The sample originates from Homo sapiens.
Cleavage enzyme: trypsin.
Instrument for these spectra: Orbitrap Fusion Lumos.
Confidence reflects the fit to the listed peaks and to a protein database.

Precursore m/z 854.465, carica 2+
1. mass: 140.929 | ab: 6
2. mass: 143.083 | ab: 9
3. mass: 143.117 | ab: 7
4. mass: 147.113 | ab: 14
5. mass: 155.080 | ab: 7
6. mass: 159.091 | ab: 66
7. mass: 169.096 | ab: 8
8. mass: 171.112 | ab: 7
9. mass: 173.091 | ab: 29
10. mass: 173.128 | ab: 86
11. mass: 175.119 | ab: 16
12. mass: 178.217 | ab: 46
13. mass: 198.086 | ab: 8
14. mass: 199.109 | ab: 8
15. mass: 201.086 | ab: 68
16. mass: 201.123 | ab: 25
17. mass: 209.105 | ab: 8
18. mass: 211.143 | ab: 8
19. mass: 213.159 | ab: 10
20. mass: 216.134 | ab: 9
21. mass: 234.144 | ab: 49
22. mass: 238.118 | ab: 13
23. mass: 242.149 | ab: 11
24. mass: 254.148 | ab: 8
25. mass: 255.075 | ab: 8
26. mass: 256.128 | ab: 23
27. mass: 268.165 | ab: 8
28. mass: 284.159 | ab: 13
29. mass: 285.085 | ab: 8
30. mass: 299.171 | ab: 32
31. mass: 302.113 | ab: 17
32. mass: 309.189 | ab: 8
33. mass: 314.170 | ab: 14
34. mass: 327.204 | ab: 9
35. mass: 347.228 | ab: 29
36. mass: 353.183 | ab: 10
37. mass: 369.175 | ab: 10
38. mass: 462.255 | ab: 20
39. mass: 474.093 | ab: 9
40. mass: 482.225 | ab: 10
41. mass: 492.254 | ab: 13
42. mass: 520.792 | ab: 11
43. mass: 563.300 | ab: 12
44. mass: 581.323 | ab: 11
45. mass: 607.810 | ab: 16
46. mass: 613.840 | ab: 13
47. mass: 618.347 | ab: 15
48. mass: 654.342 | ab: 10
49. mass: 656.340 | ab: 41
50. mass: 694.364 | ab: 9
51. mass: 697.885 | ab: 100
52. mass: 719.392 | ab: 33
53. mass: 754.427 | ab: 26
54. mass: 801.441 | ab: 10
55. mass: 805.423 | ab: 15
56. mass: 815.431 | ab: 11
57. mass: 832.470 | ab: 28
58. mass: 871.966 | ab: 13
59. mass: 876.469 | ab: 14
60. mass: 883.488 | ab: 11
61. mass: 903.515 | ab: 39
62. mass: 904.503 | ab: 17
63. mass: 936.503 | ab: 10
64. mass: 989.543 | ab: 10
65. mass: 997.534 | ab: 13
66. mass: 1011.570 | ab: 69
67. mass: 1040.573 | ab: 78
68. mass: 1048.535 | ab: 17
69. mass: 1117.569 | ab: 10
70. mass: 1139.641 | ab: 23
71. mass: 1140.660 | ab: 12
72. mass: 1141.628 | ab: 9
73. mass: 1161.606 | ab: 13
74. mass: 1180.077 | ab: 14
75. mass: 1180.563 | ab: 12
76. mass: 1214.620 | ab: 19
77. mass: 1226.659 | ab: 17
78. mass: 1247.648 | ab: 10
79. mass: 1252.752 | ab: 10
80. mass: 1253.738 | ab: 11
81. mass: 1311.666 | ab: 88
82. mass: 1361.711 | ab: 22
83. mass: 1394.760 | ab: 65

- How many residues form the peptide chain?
  Peptide length = 17 residues.

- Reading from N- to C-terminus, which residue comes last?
  The residue is lysine (K).

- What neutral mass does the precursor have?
  The m/z less the proton mass (1.00728), all multiplied by 2, is 1706.915 Da.

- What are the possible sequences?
  AELPASVHALTGVDLSK
Probability: 99%
Next best: none found

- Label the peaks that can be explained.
  147.11 y1, 169.10 int. PA, 173.09 a2, 173.13 int. LS-CO, 201.09 b2, 201.12 int. LS, 209.11 int. HA, 211.14 int. LP, 216.13 y2-H2O, 234.14 y2, 238.12 int. PAS-H2O, 256.13 int. PAS, 314.17 b3, 347.23 y3, 462.26 y4, 492.25 int. PASVH, 520.79 y10^2+, 613.84 y12^2+, 618.35 y6, 697.89 y14^2+, 719.39 y7, 754.43 y15^2+, 805.42 b8, 832.47 y8, 876.47 b9, 903.52 y9, 989.54 b10, 1040.57 y10, 1139.64 y11, 1226.66 y12, 1361.71 b14, 1394.76 y14

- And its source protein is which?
  Flotillin-2 (FLOT2, Q14254), residues 400 to 416.

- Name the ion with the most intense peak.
  The peak at m/z 697.885 is y14^2+: the last 14 residues (PASVHALTGVDLSK), charge 2+.

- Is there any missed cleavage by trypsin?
  Missed cleavages: none.